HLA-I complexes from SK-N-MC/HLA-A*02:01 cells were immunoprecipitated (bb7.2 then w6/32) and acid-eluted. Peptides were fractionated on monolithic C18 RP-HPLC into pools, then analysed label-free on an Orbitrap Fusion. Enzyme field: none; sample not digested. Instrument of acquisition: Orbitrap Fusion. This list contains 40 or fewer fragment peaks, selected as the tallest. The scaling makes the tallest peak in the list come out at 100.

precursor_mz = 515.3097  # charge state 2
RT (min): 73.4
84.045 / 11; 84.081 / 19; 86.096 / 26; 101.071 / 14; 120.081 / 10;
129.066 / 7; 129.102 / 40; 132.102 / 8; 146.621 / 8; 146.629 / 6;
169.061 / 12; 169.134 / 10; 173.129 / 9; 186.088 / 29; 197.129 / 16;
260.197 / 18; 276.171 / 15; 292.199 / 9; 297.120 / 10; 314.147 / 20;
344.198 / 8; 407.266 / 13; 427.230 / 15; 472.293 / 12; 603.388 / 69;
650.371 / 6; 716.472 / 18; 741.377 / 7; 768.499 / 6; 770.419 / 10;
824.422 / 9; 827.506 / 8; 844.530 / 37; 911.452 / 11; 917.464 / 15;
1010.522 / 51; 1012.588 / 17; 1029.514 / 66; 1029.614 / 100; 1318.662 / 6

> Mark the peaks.
* 132.10 = y1
* 260.20 = y2
* 407.27 = y3
* 603.39 = y5
* 716.47 = y6
* 844.53 = y7
* 186.09 = b2
* 314.15 = b3
* 427.23 = b4
* 770.42 = b7
* 827.51 = y7-NH3
* 169.06 = b2-NH3
* 297.12 = b3-NH3
* 1029.61 = p
* 344.20 = internal PVF
* 472.29 = internal PVFK
* 84.05 = Imm-Q-NH3
* 84.08 = Imm-K-NH3
* 86.10 = Imm-L/I
* 101.07 = Imm-Q
* 120.08 = Imm-F

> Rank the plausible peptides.
GQQIPVFKL - almost certain, 99%

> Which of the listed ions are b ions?
b2, b3, b4 and b7.

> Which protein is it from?
Cytochrome c oxidase assembly factor 1 homolog (COA1, Q9GZY4), residues 127 to 135.

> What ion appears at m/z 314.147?
The peak at m/z 314.147 is assigned to b3, which represents the first 3 residues (GQQ), charge 1+.

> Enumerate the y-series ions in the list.
y1, y2, y3, y5, y6 and y7.